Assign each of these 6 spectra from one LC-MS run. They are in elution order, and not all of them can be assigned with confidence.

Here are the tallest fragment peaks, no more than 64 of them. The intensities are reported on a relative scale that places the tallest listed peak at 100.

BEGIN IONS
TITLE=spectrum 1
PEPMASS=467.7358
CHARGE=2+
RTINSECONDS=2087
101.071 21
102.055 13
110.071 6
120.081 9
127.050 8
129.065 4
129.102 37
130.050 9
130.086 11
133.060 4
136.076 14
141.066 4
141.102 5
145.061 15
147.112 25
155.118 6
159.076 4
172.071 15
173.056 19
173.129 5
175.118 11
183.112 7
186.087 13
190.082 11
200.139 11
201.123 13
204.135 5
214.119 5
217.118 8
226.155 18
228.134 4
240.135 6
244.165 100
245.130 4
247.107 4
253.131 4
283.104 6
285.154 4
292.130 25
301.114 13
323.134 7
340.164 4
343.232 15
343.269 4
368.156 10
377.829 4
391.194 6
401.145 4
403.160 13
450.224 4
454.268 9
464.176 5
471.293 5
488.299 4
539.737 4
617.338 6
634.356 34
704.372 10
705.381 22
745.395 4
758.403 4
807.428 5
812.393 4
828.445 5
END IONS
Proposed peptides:
1. DGQYQVPK, 0.99
Annotation:
244.165 → y2
129.102 → y1-H2O
634.356 → y5
292.130 → int. QY
147.112 → y1
101.071 → immonium Q
173.056 → b2
226.155 → y2-H2O
145.061 → a2
343.232 → y3
136.076 → immonium Y
186.087 → int. GQ
301.114 → b3
200.139 → int. QV-CO
130.086 → y1-NH3
454.268 → y4-NH3
391.194 → int. YQV
283.104 → b3-H2O
471.293 → y4
464.176 → b4
228.134 → int. QV

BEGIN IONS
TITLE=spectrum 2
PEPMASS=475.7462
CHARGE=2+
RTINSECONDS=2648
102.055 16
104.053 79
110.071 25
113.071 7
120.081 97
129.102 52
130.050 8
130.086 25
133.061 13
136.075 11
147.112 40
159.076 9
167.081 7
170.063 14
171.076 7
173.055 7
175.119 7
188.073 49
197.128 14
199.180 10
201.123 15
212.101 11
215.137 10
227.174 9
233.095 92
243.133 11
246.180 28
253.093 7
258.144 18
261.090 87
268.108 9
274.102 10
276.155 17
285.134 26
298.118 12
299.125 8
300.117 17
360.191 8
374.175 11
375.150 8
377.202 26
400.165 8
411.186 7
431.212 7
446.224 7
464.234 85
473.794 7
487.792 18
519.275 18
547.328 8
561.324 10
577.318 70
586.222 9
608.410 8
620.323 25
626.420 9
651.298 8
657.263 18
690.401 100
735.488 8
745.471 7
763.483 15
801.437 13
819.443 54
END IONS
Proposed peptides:
1. MEIISTEK, 0.99
Annotation:
690.401 → y6
233.095 → a2
261.090 → b2
464.234 → y4
104.053 → immonium M
577.318 → y5
819.443 → y7
129.102 → y1-H2O
147.112 → y1
377.202 → y3
130.086 → y1-NH3
258.144 → y2-H2O
276.155 → y2
102.055 → immonium E
201.123 → int. IS
801.437 → y7-H2O
243.133 → int. EI
374.175 → b3
215.137 → int. EI-CO
199.180 → int. II-CO
227.174 → int. II
431.212 → int. ISTE
446.224 → y4-H2O
Another precursor seems to contribute: FHDGEAFTSADVK (3+), giving y2 246.180, b2 285.134, y5 519.275, b5 586.222, y6 620.323, b6 657.263

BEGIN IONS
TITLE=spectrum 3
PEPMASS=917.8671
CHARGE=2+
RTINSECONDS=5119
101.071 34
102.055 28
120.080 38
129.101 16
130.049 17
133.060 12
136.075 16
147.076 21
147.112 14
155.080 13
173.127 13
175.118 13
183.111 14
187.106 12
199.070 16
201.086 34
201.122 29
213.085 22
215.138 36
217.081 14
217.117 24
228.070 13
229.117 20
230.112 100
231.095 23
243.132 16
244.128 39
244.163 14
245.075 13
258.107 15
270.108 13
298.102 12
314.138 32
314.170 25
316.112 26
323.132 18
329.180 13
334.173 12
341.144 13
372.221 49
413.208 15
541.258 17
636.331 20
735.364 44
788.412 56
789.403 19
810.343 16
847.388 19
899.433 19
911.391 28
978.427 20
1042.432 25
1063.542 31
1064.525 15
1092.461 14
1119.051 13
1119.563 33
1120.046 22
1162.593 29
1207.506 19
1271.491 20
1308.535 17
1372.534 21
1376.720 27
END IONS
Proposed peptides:
1. EGEFTDNMTMEDM[Oxidation]IR, 0.50
2. EGEFTDNMTM[Oxidation]EDMIR, 0.45
Annotation (best match):
120.080 → immonium F
911.391 → y7
102.055 → a1
316.112 → b3
1042.432 → y8
1372.534 → y11
1271.491 → y10
978.427 → y8-CH4SO
847.388 → y7-CH4SO
1207.506 → y10-CH4SO
810.343 → y6
175.118 → y1
298.102 → b3-H2O

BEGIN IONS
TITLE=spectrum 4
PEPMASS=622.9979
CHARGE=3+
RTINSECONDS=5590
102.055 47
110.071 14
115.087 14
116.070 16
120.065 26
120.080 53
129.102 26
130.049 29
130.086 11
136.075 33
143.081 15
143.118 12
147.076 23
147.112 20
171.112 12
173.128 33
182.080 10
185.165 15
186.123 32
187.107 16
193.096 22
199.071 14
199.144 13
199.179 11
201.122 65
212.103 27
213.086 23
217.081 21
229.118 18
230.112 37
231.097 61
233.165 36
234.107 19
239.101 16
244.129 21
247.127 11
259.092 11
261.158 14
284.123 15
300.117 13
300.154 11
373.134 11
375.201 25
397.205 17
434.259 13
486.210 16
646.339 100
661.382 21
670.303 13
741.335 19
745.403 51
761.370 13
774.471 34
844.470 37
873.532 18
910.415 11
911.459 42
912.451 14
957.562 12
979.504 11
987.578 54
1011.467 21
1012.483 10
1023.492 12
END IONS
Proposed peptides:
1. AADDLVNPNLVVPDSVTK, 0.99
Annotation:
646.339 → y6
745.403 → y7
844.470 → y8
230.112 → a3
129.102 → y1-H2O
147.112 → y1
116.070 → y2-NH3++
486.210 → b5
143.081 → b2
115.087 → a2
300.117 → int. PDS
434.259 → y4
1023.492 → b10
957.562 → y9
373.134 → b4
130.086 → y1-NH3
910.415 → b9

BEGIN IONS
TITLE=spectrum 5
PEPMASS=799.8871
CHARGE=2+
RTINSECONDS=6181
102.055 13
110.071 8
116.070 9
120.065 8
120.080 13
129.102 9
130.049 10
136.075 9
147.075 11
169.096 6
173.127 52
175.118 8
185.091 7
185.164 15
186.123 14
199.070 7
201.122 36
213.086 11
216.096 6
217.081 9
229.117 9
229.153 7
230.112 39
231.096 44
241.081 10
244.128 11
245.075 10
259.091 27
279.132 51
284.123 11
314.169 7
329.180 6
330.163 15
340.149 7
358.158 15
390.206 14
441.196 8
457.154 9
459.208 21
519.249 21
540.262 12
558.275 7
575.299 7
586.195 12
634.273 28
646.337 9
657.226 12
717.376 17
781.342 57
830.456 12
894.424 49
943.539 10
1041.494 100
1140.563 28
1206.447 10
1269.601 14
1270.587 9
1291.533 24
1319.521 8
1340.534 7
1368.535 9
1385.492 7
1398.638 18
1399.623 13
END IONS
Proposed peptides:
1. SIEEVFLFDESQR, 0.99
Annotation:
1041.494 → y8
781.342 → y6
173.127 → a2
894.424 → y7
231.096 → int. EE-CO
201.122 → b2
634.273 → y5
1140.563 → y9
259.091 → int. EE
519.249 → y4
459.208 → b4
1398.638 → y11
330.163 → b3
358.158 → int. EEV
1269.601 → y10
390.206 → y3
102.055 → immonium E
120.080 → immonium F
540.262 → b5-H2O
245.075 → int. DE
241.081 → int. EE-H2O
229.117 → int. EV
217.081 → int. ES
441.196 → b4-H2O
175.118 → y1
558.275 → b5
340.149 → int. EEV-H2O
199.070 → int. ES-H2O
216.096 → int. SQ

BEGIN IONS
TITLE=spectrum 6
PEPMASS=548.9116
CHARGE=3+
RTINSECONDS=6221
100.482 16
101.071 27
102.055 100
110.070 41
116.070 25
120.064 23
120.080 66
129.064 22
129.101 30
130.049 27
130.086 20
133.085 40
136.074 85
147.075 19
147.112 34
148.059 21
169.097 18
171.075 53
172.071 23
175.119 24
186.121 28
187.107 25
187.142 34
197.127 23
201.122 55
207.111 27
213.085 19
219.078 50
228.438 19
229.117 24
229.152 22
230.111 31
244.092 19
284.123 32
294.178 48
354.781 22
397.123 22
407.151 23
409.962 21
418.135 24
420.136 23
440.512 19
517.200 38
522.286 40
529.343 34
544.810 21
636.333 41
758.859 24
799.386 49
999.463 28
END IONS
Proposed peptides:
1. DMGNVEEAYNEVFK, 0.99
Annotation:
102.055 → immonium E
136.074 → immonium Y
120.080 → immonium F
219.078 → a2
799.386 → y6
294.178 → y2
636.333 → y5
522.286 → y4
517.200 → b5
147.112 → y1
129.101 → y1-H2O
999.463 → y8
418.135 → b4
407.151 → int. YNE
197.127 → y3++
130.086 → y1-NH3

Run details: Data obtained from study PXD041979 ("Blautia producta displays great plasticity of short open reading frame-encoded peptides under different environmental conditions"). Material from Blautia producta ATCC 27340 = DSM 2950 was analysed. These conditions combined YCFA or BHI medium, different pH values and supplements (yeast extract, short-chain fatty acids or LPS). Full proteomes and low-molecular-weight fractions (after acidic or basic depletion of large proteins) were analysed by bottom-up proteomics, and two conditions were also analysed by top-down proteomics. Sample details: strain: DSM 2950; genome: CP039126; material: cells; time: exponential phase; medium: YCFA; extract: low-molecular-weight fraction, basic depletion (ACN/TEAB). Protease: trypsin. Precursors were fragmented using HCD.